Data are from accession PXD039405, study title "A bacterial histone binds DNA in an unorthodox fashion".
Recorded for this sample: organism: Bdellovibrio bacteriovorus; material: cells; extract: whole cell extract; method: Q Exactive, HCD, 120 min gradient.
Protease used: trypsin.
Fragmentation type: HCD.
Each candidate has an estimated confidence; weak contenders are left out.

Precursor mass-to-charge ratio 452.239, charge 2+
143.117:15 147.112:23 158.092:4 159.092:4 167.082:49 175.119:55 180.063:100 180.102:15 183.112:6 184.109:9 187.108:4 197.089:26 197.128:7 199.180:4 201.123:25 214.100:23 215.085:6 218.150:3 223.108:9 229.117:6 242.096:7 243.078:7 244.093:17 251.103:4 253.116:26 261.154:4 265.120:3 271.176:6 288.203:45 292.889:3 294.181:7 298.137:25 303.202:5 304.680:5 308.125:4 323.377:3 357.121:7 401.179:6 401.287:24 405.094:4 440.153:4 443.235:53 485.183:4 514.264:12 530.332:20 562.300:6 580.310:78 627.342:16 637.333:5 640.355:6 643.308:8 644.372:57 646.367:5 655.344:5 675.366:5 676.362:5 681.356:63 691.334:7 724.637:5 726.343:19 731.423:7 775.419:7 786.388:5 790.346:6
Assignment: QMNELLR
Estimated probability: 99%
Modified residues: none
Elemental formula: C37H66N12O12S
Calculated monoisotopic mass: 902.4644 Da
Protein match: histidine kinase (cheA, Q6MQA1)
Protein positions: 182-188
Measured neutral mass: 902.463 Da
Peaks accounted for:
158.092  y1-NH3
175.119  y1
242.096  b2-H2O
243.078  b2-NH3
271.176  y2-NH3
288.203  y2
357.121  b3-NH3
401.287  y3
443.235  precursor-H2O++
485.183  b4-H2O
530.332  y4
627.342  y5-NH3
644.372  y5
775.419  y6